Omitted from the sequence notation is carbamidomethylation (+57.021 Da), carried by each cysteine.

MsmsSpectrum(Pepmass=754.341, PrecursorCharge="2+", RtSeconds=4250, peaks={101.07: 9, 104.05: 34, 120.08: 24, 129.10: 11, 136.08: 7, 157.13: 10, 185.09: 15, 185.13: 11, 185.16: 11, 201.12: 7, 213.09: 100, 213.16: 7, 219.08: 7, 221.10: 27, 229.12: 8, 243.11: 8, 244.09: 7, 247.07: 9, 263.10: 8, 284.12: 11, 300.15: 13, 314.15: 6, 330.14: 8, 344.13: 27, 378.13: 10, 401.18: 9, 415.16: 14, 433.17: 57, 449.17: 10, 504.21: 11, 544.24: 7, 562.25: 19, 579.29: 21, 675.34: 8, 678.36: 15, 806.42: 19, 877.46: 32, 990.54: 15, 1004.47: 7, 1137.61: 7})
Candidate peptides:
- IADFDLSNQAPDMA, 99%
Chemical formula: C64H98N16O24S
Share of listed intensity explained: 52%
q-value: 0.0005
Termini: one end was not made by the enzyme
Stretches of unproven order: I1-A2, F4-D5, S7-Q9, P11-D12, M13-A14
Peak assignments: {"101.07": "immonium Q", "104.05": "immonium M", "120.08": "immonium F", "157.13": "a2", "185.13": "b2", "221.10": "y2", "284.12": "int APD", "300.15": "b3", "314.15": "int NQA", "330.14": "int SNQ", "344.13": "int PDM", "378.13": "int DFD", "401.18": "int SNQA", "415.16": "y4-18", "433.17": "y4", "449.17": "int ADFD", "504.21": "y5", "544.24": "b5-18", "562.25": "b5", "675.34": "b6", "1004.47": "b9"}

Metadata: The analysed material came from Arabidopsis thaliana. Recorded for this sample: material: immunoprecipitated protein; extract: immunoprecipitation, tryptic digest. Protein cleavage by trypsin. MS/MS on Q Exactive HF, fragmentation by HCD.